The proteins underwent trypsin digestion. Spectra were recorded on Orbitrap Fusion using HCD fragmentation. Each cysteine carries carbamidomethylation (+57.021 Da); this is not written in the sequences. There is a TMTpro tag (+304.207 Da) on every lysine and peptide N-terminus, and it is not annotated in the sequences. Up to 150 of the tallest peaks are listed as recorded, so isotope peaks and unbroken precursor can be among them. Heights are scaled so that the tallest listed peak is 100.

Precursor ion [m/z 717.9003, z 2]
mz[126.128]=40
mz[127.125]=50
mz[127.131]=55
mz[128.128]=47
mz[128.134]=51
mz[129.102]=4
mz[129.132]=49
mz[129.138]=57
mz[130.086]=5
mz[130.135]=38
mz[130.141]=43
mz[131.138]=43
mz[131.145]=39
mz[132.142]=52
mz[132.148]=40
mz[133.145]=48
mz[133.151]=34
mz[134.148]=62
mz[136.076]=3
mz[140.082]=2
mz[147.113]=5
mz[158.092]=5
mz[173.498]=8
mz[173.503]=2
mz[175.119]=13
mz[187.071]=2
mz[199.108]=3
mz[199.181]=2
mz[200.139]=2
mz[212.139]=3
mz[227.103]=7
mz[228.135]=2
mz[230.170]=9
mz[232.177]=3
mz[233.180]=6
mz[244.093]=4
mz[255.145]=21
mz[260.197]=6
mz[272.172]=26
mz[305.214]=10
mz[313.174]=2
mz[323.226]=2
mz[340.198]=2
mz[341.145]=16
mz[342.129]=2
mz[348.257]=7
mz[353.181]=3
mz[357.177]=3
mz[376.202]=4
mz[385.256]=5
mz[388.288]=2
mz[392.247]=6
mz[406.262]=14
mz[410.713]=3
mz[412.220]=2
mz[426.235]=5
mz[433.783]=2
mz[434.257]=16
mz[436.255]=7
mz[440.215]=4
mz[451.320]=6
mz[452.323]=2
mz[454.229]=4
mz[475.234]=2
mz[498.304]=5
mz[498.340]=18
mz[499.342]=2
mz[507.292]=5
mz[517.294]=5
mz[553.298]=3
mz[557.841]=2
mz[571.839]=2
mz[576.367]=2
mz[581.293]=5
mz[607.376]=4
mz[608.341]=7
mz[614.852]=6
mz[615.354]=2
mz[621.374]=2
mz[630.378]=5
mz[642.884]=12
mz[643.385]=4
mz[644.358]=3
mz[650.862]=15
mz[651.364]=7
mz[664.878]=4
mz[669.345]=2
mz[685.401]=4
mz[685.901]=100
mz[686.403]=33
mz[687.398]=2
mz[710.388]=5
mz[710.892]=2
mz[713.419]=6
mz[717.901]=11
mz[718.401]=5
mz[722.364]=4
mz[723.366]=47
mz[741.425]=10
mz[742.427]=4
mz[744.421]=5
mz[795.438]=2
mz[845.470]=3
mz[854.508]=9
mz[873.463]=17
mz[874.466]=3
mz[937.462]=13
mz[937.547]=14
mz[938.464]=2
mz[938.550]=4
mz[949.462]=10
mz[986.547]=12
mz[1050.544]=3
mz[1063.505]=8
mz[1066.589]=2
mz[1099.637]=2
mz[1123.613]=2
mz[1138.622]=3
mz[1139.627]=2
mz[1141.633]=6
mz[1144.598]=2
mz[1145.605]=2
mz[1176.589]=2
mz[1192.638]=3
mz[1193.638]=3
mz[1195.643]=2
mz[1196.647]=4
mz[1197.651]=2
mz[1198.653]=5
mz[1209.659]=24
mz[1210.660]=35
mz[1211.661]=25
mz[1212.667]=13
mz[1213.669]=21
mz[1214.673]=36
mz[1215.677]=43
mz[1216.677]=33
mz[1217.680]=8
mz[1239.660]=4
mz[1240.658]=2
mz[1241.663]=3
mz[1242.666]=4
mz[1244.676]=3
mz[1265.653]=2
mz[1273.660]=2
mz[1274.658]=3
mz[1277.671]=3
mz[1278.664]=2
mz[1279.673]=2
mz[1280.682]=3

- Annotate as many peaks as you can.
  175.119 (y1), 272.172 (y2), 385.256 (y3), 498.340 (y4), 741.425 (y7), 854.508 (y8), 434.257 (b1), 581.293 (b2), 937.462 (b6), 1050.544 (b7), 158.092 (y1-NH3), 255.145 (y2-NH3), 937.547 (y9-CH4SO), 517.294 (b2-CH4SO), 630.378 (b3-CH4SO), 687.398 (b4-CH4SO), 744.421 (b5-CH4SO), 873.463 (b6-CH4SO), 986.547 (b7-CH4SO), 1099.637 (b8-CH4SO), 1242.666 (b9-H2O), 406.262 (a1), 553.298 (a2), 685.901 (p-CH4SO++), 717.901 (p++), 305.214 (cleaved tag), 126.128 (reporter ion), 127.125 (reporter ion), 127.131 (reporter ion), 128.128 (reporter ion), 128.134 (reporter ion), 129.132 (reporter ion), 129.138 (reporter ion), 130.135 (reporter ion), 130.141 (reporter ion), 131.138 (reporter ion), 131.145 (reporter ion), 132.142 (reporter ion), 132.148 (reporter ion), 133.145 (reporter ion), 133.151 (reporter ion), 134.148 (reporter ion), 499.342 (y4 M+1), 686.403 (p-CH4SO++ M+1), 718.401 (p++ M+1), 742.427 (y7 M+1), 874.466 (b6-CH4SO M+1), 938.464 (b6 M+1), 938.550 (y9-CH4SO M+1)

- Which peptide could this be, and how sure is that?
    EM(ox)LGGEIIPR (confidence 99%)

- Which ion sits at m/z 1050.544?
  m/z 1050.544 represents b7, namely the first 7 residues (EMLGGEI), charge 1+.